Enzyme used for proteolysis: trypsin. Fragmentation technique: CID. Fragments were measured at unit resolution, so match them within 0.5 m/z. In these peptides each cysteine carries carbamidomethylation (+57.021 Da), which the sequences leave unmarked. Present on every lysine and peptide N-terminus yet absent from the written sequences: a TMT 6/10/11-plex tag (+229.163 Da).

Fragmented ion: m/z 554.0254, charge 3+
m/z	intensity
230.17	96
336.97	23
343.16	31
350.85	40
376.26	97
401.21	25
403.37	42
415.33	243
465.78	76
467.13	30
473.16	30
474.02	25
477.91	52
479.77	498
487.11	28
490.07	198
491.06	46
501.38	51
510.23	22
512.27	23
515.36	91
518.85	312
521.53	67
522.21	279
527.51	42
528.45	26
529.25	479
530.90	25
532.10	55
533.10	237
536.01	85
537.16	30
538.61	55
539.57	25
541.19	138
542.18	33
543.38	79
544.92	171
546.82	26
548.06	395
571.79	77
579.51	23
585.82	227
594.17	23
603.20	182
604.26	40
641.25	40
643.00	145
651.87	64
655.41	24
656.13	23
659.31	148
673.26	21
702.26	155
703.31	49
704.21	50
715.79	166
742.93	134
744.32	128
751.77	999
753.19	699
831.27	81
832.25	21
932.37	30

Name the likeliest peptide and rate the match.
  LKEEVINK: 99%

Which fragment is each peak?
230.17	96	unknown
336.97	23	unknown
343.16	31	b(1)
350.85	40	unknown
376.26	97	y(1)
401.21	25	unknown
403.37	42	unknown
415.33	243	b(3) 2+
465.78	76	unknown
467.13	30	unknown
473.16	30	unknown
474.02	25	unknown
477.91	52	unknown
479.77	498	b(4) 2+
487.11	28	unknown
490.07	198	y(2)
491.06	46	y(2) 13C
501.38	51	unknown
510.23	22	unknown
512.27	23	unknown
515.36	91	unknown
518.85	312	unknown
521.53	67	unknown
522.21	279	unknown
527.51	42	unknown
528.45	26	unknown
529.25	479	b(5) 2+
530.90	25	unknown
532.10	55	unknown
533.10	237	unknown
536.01	85	unknown
537.16	30	unknown
538.61	55	unknown
539.57	25	unknown
541.19	138	unknown
542.18	33	unknown
543.38	79	unknown
544.92	171	unknown
546.82	26	unknown
548.06	395	prec-H2O 3+
571.79	77	unknown
579.51	23	unknown
585.82	227	b(6) 2+
594.17	23	unknown
603.20	182	y(3)
604.26	40	y(3) 13C
641.25	40	unknown
643.00	145	b(7) 2+
651.87	64	unknown
655.41	24	unknown
656.13	23	unknown
659.31	148	y(7) 2+
673.26	21	unknown
702.26	155	y(4)
703.31	49	y(4) 13C
704.21	50	unknown
715.79	166	unknown
742.93	134	unknown
744.32	128	unknown
751.77	999	unknown
753.19	699	unknown
831.27	81	y(5)
832.25	21	y(5) 13C
932.37	30	unknown

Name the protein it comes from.
Cilia- and flagella-associated protein 36 (Cfap36, Q8C6E0), residues 336 to 343.

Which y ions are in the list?
y1, y2, y3, y4, y5 and y7.